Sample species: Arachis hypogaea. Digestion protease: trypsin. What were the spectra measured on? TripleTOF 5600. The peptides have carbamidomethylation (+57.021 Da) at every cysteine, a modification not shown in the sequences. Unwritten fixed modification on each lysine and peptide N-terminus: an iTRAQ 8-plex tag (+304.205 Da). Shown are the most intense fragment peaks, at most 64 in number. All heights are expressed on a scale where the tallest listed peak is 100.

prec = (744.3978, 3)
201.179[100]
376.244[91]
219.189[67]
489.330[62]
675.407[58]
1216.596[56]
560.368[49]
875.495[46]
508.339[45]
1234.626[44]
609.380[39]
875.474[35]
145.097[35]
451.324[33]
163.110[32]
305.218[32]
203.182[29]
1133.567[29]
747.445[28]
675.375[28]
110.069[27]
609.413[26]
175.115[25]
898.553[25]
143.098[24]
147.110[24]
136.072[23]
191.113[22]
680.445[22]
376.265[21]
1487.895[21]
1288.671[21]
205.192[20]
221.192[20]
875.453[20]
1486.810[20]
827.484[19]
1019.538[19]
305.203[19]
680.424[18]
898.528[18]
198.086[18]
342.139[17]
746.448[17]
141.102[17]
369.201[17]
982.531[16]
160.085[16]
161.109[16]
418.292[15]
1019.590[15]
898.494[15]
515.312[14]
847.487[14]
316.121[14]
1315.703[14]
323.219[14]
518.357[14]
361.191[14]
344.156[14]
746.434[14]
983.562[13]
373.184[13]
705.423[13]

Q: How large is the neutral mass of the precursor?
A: 2230.172 Da, from (m/z − 1.00728) × 3.

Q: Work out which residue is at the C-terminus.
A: It is lysine (K).

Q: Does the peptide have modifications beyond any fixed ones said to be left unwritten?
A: None to report.

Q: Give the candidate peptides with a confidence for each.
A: AIADAESGNTVAFATGK (0.99)

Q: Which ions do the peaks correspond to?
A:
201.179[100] [unassigned]
376.244[91] [b(1)]
219.189[67] [unassigned]
489.330[62] [b(2)]
675.407[58] [b(4)]
1216.596[56] [b(10)-H2O]
560.368[49] [b(3)]
875.495[46] [unassigned]
508.339[45] [y(2)]
1234.626[44] [b(10)]
609.380[39] [y(3)]
875.474[35] [b(6)]
145.097[35] [unassigned]
451.324[33] [y(1)]
163.110[32] [unassigned]
305.218[32] [unassigned]
203.182[29] [unassigned]
1133.567[29] [b(9)]
747.445[28] [unassigned]
675.375[28] [unassigned]
110.069[27] [unassigned]
609.413[26] [unassigned]
175.115[25] [unassigned]
898.553[25] [unassigned]
143.098[24] [unassigned]
147.110[24] [unassigned]
136.072[23] [unassigned]
191.113[22] [unassigned]
680.445[22] [unassigned]
376.265[21] [unassigned]
1487.895[21] [unassigned]
1288.671[21] [unassigned]
205.192[20] [unassigned]
221.192[20] [unassigned]
875.453[20] [unassigned]
1486.810[20] [unassigned]
827.484[19] [y(5)]
1019.538[19] [b(8)]
305.203[19] [y(3)²⁺]
680.424[18] [y(4)]
898.528[18] [y(6)]
198.086[18] [unassigned]
342.139[17] [unassigned]
746.448[17] [unassigned]
141.102[17] [unassigned]
369.201[17] [unassigned]
982.531[16] [unassigned]
160.085[16] [unassigned]
161.109[16] [unassigned]
418.292[15] [unassigned]
1019.590[15] [unassigned]
898.494[15] [unassigned]
515.312[14] [unassigned]
847.487[14] [unassigned]
316.121[14] [unassigned]
1315.703[14] [b(11)-H2O]
323.219[14] [unassigned]
518.357[14] [unassigned]
361.191[14] [unassigned]
344.156[14] [unassigned]
746.434[14] [b(5)]
983.562[13] [unassigned]
373.184[13] [unassigned]
705.423[13] [unassigned]

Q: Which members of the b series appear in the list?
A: b1, b2, b3, b4, b5, b6, b8, b9 and b10.

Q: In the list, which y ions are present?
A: y1, y2, y3, y4, y5 and y6.